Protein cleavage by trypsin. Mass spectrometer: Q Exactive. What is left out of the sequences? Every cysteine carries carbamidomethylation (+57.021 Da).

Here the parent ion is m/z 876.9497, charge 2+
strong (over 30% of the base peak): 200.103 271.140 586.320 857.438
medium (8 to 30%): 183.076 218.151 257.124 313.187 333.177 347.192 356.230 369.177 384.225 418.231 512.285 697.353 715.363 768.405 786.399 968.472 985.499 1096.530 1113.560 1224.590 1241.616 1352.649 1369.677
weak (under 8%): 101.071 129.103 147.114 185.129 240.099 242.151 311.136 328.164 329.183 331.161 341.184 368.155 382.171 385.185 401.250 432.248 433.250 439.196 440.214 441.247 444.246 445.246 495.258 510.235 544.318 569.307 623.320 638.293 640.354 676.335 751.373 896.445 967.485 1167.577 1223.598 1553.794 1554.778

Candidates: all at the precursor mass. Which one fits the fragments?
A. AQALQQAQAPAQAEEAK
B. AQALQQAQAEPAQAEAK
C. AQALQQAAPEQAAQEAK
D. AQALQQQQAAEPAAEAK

Answer: D (AQALQQQQAAEPAAEAK).

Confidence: secure
Peaks accounted for: 101.071 [imm(Q)], 129.103 [y1-H2O], 147.114 [y1], 183.076 [b2-NH3], 185.129 [internal AL], 200.103 [b2], 218.151 [y2], 242.151 [internal LQ], 257.124 [internal QQ], 271.140 [b3], 313.187 [internal QAL], 328.164 [internal QQA], 329.183 [y3-H2O], 347.192 [y3], 356.230 [a4], 369.177 [internal AAEP], 384.225 [b4], 385.185 [y8-NH3^2+], 418.231 [y4], 440.214 [internal PAAEA], 441.247 [internal QALQ], 495.258 [b5-NH3], 512.285 [b5], 586.320 [y6], 623.320 [b6-NH3], 676.335 [y13-H2O^2+], 697.353 [y7-H2O], 715.363 [y7], 751.373 [b7-NH3], 768.405 [b7], 786.399 [y8], 857.438 [y9], 967.485 [b9], 968.472 [y10-NH3], 985.499 [y10], 1096.530 [y11-NH3], 1113.560 [y11], 1167.577 [b11], 1223.598 [y12-H2O], 1224.590 [y12-NH3], 1241.616 [y12], 1352.649 [y13-NH3], 1369.677 [y13], 1553.794 [y15]